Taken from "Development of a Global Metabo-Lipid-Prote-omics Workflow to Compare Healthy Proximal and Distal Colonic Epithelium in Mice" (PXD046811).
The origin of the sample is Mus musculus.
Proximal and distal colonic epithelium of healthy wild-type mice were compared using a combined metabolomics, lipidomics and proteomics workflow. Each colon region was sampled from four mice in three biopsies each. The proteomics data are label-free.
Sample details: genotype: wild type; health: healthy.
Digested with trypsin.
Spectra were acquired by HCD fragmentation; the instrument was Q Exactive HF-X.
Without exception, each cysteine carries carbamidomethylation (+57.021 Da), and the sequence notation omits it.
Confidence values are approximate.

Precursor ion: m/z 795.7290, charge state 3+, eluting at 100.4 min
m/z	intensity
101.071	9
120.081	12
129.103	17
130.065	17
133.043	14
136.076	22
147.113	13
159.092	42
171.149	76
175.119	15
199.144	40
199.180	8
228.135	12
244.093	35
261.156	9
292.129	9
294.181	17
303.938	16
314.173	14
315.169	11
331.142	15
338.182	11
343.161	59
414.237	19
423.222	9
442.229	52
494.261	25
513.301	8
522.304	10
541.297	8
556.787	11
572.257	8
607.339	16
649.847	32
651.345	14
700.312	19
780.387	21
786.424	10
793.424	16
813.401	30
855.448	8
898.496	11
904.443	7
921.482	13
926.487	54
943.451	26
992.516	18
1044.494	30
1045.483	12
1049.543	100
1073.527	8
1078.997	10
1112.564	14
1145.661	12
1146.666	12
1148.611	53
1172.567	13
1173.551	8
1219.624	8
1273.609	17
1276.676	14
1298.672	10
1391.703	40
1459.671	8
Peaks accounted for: Imm-Q 101.071 | Imm-Y 136.076 | Imm-W 159.092 | y1 175.119 | int. EAL 314.173 | y2 338.182 | y4 522.304 | b9²⁺ 556.787 | b5 572.257 | y5 651.345 | b6 700.312 | y6 780.387 | b7 813.401 | b8 926.487 | y7 943.451 | y8 1044.494 | b9 1112.564 | y9 1172.567 | y10 1273.609 | y11 1459.671
Proposed sequence: RGWGDQLIWTQTYEEALYR [0.99]
Modified residues: none
Calculated monoisotopic mass: 2384.1549 Da
Intensity explained: 30%
Bond coverage: 13 of 18
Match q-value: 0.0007
Order taken from the database: R1-D5, A16-L17